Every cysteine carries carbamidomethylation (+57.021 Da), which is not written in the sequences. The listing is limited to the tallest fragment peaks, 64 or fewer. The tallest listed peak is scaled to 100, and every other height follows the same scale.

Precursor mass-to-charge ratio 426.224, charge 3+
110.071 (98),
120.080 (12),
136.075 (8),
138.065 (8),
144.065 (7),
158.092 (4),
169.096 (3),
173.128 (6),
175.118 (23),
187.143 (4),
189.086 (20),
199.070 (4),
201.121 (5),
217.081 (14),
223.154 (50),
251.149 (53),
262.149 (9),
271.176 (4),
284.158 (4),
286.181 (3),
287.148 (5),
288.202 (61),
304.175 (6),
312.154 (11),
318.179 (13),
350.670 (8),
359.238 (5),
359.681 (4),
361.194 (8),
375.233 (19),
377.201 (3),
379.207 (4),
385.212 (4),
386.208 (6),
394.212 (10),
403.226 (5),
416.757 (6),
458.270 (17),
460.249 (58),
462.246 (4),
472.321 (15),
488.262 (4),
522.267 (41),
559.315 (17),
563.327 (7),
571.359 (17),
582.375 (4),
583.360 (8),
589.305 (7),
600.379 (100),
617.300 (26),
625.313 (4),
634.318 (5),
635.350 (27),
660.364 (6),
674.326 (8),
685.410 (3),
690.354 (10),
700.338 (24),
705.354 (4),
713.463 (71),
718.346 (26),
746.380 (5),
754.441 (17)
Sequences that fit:
- FRPSETVGDLR | 99%
Share of listed intensity explained: 30%; Bonds covered: 9 of 10; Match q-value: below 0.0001; Protein's organism: Homo sapiens; Observed mass: 1275.650 Da; Termini: one end was not made by the enzyme; Order not fixed by the main ion series: P3-S4
Matched peaks: {"F immonium": 120.080, "y1-NH3": 158.092, "y1": 175.118, "y2-NH3": 271.176, "b2-NH3": 287.148, "y2": 288.202, "b2": 304.175, "b6-H2O^2": 350.670, "b6^2": 359.681, "y10^3": 377.201, "y3": 403.226, "y4": 460.249, "b4": 488.262, "y5": 559.315, "a5": 589.305, "b5": 617.300, "y6": 660.364, "a6": 690.354, "b6-H2O": 700.338, "b6": 718.346}

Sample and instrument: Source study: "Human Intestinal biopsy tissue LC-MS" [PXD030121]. The analysed material came from Homo sapiens. Recorded for this sample: material: colon biopsy tissue; clinical group: severe ulcerative colitis; treatment: none (no infliximab history). The proteins were cleaved with trypsin. Instrument: Orbitrap Exploris 480 (fragmentation by HCD).